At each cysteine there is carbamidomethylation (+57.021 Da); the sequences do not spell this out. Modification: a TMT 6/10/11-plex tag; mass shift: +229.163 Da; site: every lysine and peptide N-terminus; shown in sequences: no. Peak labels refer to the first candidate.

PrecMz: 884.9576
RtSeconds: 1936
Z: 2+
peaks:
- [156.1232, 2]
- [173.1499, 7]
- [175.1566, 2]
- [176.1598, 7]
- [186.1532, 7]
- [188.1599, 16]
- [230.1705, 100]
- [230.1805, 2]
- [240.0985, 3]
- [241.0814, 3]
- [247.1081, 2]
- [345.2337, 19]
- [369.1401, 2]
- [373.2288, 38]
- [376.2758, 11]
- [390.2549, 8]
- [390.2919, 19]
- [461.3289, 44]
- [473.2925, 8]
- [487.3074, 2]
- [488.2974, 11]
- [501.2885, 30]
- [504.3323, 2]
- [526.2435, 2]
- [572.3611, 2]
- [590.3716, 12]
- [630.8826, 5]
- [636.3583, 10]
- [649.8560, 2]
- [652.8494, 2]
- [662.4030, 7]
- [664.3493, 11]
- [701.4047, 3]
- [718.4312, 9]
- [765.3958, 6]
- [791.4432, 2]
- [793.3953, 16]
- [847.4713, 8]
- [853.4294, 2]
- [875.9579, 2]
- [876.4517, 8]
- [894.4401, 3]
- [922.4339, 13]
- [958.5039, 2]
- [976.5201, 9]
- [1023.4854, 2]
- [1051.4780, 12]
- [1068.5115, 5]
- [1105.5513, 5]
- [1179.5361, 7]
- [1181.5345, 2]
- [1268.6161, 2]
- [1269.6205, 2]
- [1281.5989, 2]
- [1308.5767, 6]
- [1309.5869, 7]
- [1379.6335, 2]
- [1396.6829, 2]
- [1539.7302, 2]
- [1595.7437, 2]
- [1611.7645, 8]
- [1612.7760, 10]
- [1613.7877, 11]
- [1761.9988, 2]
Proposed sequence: unassigned

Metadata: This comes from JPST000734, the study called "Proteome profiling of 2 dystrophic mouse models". The specimen is from Mus musculus. Sample details: strain: C57BL/6 background; material: tibialis anterior muscle; health: mixed: healthy and Duchenne muscular dystrophy models; time: 16 weeks of age; multiplexed genotypes: wild type, mdx, mdx52 (3 mice each); fraction: IEF fraction 54. Proteolysis: trypsin. Instrument = Q Exactive; fragmentation = HCD.